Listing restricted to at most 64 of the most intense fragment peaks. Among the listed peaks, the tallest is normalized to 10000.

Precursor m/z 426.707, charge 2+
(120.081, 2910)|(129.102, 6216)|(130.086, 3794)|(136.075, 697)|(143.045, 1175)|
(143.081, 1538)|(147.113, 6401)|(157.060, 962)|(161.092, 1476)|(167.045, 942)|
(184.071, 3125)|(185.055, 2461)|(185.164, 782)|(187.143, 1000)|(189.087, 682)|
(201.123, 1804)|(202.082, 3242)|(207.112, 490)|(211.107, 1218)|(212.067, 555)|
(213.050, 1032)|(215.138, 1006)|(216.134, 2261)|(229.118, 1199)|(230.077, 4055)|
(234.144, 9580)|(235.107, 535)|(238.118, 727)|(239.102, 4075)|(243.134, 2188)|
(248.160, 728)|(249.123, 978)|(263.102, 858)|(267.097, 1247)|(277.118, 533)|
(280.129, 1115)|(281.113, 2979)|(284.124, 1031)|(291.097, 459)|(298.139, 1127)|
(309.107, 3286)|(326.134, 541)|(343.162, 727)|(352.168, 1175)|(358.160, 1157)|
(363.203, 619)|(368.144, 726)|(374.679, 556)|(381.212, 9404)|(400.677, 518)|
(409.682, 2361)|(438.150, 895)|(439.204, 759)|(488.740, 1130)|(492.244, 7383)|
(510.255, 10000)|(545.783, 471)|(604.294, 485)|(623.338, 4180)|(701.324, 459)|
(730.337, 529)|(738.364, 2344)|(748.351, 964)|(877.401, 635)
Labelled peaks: 147.11 (y1 +K), 234.14 (y2 +S), 381.21 (y3 +F), 510.26 (y4 +E), 623.34 (y5 +L), 738.36 (y6 +D), 230.08 (b2 +ND), 343.16 (b3 +L), 129.10 (y1-H2O), 130.09 (y1-NH3), 216.13 (y2-H2O), 363.20 (y3-H2O), 492.24 (y4-H2O), 212.07 (b2-H2O), 213.05 (b2-NH3), 326.13 (b3-NH3), 202.08 (a2), 201.12 (internal-DL-CO), 207.11 (internal-FS-CO), 215.14 (internal-LE-CO), 229.12 (internal-DL), 235.11 (internal-FS), 243.13 (internal-LE), 249.12 (internal-EF-CO), 277.12 (internal-EF), 358.16 (internal-DLE), 120.08 (immonium F)
Possible sequences:
1) NDLEFSK | 99%
Modifications: none; Molecular formula: C37H57N9O14; Calculated mass: 851.4025 Da; Intensity explained: 65%; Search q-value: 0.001; Protein: Phosphoglycerate kinase (AXG93_1543s1030, A0A176VXE6); Order not fixed by the main ion series: none

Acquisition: Source organism: Marchantia polymorpha. The peptides come from proteins digested with trypsin. Fragmentation by HCD; spectra measured on Orbitrap Exploris 480.